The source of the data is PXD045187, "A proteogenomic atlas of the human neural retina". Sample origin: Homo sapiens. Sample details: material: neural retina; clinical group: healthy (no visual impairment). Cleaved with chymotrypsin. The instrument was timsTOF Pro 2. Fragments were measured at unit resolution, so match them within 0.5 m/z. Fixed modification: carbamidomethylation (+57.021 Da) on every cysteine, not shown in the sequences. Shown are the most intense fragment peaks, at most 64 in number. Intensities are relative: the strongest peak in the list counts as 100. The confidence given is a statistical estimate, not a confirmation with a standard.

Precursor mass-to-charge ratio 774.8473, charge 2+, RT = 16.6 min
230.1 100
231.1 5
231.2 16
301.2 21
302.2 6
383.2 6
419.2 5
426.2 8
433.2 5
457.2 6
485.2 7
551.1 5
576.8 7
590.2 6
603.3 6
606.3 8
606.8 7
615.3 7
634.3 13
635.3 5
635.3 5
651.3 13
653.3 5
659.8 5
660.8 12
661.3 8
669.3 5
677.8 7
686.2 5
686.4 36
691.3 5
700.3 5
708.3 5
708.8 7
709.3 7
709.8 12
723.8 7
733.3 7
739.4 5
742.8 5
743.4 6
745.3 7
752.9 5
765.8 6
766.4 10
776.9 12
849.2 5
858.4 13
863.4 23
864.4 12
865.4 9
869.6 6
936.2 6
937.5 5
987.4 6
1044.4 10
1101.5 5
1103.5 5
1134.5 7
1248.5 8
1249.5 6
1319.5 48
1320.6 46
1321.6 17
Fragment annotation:
- y2, 230.1
- y7, 691.3
- y9, 863.4
- b7, 686.4
- b8, 743.4
- b9, 858.4
- b10, 987.4
- b11, 1044.4
- b12, 1101.5
- b14, 1319.5
- b7-NH3, 669.3
- b14-H2O^2, 651.3
- y3 or b3, 301.2
- y13 or b13, 1248.5
- precursor-H2O^2, 765.8
- y9+i, 864.4
- b14+i, 1320.6
Ranking:
* GKDATNVGDEGGFAPN (firm)
PTMs: none
Formula: C64H97N19O26
Monoisotopic mass: 1547.6852 Da
Precursor error: -3.3 ppm
Explained intensity: 52%
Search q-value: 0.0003
Peptide ends: one end was not made by the enzyme
Order not fixed by the main ion series: G1-V7, F13-A14, P15-N16